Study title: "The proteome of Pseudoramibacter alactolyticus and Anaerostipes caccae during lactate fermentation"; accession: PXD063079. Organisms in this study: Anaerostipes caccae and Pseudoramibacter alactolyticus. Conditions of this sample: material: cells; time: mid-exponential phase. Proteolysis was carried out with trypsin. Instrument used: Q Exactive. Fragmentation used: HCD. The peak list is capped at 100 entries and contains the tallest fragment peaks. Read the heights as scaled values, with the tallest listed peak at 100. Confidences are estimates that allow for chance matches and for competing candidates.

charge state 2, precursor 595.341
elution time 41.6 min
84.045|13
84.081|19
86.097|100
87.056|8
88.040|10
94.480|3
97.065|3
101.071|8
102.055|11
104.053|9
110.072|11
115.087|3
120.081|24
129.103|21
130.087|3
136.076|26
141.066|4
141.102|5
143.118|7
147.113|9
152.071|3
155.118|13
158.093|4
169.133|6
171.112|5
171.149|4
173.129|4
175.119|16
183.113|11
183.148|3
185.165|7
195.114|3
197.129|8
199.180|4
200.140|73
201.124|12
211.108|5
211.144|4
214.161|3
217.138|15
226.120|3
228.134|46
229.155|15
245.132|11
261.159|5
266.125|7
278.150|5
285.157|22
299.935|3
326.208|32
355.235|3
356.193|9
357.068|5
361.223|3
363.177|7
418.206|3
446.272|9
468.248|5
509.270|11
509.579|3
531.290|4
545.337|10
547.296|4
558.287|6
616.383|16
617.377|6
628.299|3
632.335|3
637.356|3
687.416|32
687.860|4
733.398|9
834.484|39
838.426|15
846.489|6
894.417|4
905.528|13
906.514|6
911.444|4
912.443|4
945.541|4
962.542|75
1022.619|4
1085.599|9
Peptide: NLGAFAAVSAIR
Confidence: 99%
Next best: none found
Modified residues: none
Elemental formula: C53H88N16O15
Intensity explained: 52%
Protein match: Pyrophosphate--fructose 6-phosphate 1-phosphotransferase (pfp, B0MJ10)
Protein positions: 317-328
Precursor neutral mass: 1188.667 Da
Peak labels:
y1 175.119
y4 446.272
y5 545.337
y6 616.383
y7 687.416
y8 834.484
y9 905.528
y10 962.542
b2 228.134
b3 285.157
b4 356.193
y1-NH3 158.093
b2-NH3 211.108
a1 87.056
a2 200.140
int LG-CO 143.118
int LG 171.112
L/I immonium 86.097
F immonium 120.081